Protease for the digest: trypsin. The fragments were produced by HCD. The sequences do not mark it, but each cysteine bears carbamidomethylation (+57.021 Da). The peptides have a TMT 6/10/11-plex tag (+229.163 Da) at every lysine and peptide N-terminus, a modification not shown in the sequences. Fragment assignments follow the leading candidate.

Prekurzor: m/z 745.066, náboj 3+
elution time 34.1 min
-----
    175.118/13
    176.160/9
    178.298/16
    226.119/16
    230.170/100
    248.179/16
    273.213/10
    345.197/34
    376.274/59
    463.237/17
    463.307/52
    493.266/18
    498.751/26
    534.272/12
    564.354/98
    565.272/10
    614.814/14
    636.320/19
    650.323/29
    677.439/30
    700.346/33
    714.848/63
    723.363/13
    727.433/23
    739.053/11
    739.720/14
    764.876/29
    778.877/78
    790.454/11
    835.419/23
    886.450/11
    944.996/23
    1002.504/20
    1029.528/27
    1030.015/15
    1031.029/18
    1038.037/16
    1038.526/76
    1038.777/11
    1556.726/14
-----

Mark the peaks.
- y1 +K, 376.274
- y2 +S, 463.307
- y3 +T, 564.354
- y4 +L, 677.439
- y16²⁺, 944.996
- b1 +D, 345.197
- b10²⁺, 614.814
- b11²⁺ +A, 650.323
- b12²⁺ +E, 714.848
- b13²⁺ +Q, 778.877
- b14²⁺ +L, 835.419
- b4-NH3, 700.346
- b6-NH3²⁺, 463.237
- b7-NH3²⁺, 498.751
- b8-NH3²⁺, 534.272
- precursor-H2O³⁺, 739.053
- internal PQ, 226.119
- cleaved tag, 230.170

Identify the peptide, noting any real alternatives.
DSERPQAASGAEQLTSK (0.99)

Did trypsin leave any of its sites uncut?
Zero missed sites.

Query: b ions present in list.
b1, b10, b11, b12, b13 and b14.

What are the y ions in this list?
y1, y2, y3, y4 and y16.